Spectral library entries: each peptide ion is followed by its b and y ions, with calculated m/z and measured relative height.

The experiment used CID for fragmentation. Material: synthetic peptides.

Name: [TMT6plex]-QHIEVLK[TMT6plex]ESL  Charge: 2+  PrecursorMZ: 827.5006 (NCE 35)
358.23 43.0% (b1)
418.75 2.0% (b5 2+)
459.30 2.0% (y6 2+)
495.29 46.0% (b2)
580.36 15.0% (y8 2+)
608.37 43.0% (b3)
648.89 20.0% (y9 2+)
653.92 66.0% (b7 2+)
705.43 47.0% (y4)
718.44 100.0% (b8 2+)
737.41 63.0% (b4)
761.95 89.0% (b9 2+)
836.48 26.0% (b5)
917.59 44.0% (y6)
949.57 26.0% (b6)
1046.63 84.0% (y7)
1159.71 46.0% (y8)
1296.77 55.0% (y9)
1306.82 3.0% (b7)

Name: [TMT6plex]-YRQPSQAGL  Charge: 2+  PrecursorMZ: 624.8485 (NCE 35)
189.12 2.0% (y2)
260.16 2.0% (y3)
388.22 5.0% (y4)
393.23 8.0% (b1)
431.24 12.0% (b5 2+)
475.25 1.0% (y5)
495.27 99.0% (b6 2+)
530.79 68.0% (b7 2+)
549.33 22.0% (b2)
559.30 100.0% (b8 2+)
572.30 29.0% (y6)
677.39 20.0% (b3)
700.36 4.0% (y7)
774.45 1.0% (b4)
856.46 20.0% (y8)
861.48 8.0% (b5)
989.54 15.0% (b6)
1060.57 5.0% (b7)
1117.60 4.0% (b8)

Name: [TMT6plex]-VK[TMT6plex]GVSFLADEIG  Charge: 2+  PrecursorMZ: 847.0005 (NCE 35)
538.85 6.0% (b6 2+)
595.39 9.0% (b7 2+)
630.91 10.0% (b8 2+)
682.88 3.0% (y11 2+)
686.50 2.0% (b2)
688.42 59.0% (b9 2+)
743.52 2.0% (b3)
752.94 100.0% (b10 2+)
764.38 14.0% (y7)
809.48 44.0% (b11 2+)
929.62 2.0% (b5)
1076.69 2.0% (b6)
1189.77 2.0% (b7)
1260.81 2.0% (b8)

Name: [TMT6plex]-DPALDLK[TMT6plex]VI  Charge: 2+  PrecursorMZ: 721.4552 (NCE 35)
345.20 75.0% (b1)
442.25 2.0% (b2)
513.29 8.0% (b3)
549.36 2.0% (y8 2+)
588.43 13.0% (y3)
606.37 86.0% (b7 2+)
626.37 11.0% (b4)
655.91 79.0% (b8 2+)
701.51 76.0% (y4)
741.40 72.0% (b5)
816.54 16.0% (y5)
854.48 7.0% (b6)
929.62 7.0% (y6)
1000.66 3.0% (y7)
1097.71 100.0% (y8)

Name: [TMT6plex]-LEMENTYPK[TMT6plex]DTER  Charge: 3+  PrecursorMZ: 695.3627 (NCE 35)
304.16 1.3% (y2)
343.25 7.8% (b1)
405.21 72.7% (y3)
472.30 22.1% (b2)
487.78 20.8% (y6 2+)
520.24 5.2% (y4)
569.31 13.0% (y7 2+)
603.34 11.7% (b3)
619.83 7.8% (y8 2+)
676.85 79.2% (y9 2+)
732.38 27.3% (b4)
741.38 2.6% (y10 2+)
782.93 7.8% (b9 2+)
806.90 19.5% (y11 2+)
840.44 100.0% (b10 2+)
846.42 11.7% (b5)
871.42 24.7% (y12 2+)
877.49 2.6% (y5)
890.96 7.8% (b11 2+)
947.47 20.8% (b6)
955.48 79.2% (b12 2+)
974.55 20.8% (y6)
1110.53 7.8% (b7)
1137.61 2.6% (y7)

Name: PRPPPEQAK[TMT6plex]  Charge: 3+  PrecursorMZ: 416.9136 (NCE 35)
176.11 1.0% (b3 2+)
224.16 4.0% (y2 2+)
254.16 41.0% (b2)
273.16 3.0% (b5 2+)
288.19 11.0% (y3 2+)
337.68 16.0% (b6 2+)
351.21 2.0% (b3)
376.28 40.0% (y1)
401.24 43.0% (y5 2+)
437.23 28.0% (b8 2+)
447.31 42.0% (y2)
448.27 11.0% (b4)
449.76 3.0% (y6 2+)
498.29 100.0% (y7 2+)
575.37 11.0% (y3)
576.34 6.0% (y8 2+)
674.36 20.0% (b6)
704.41 2.0% (y4)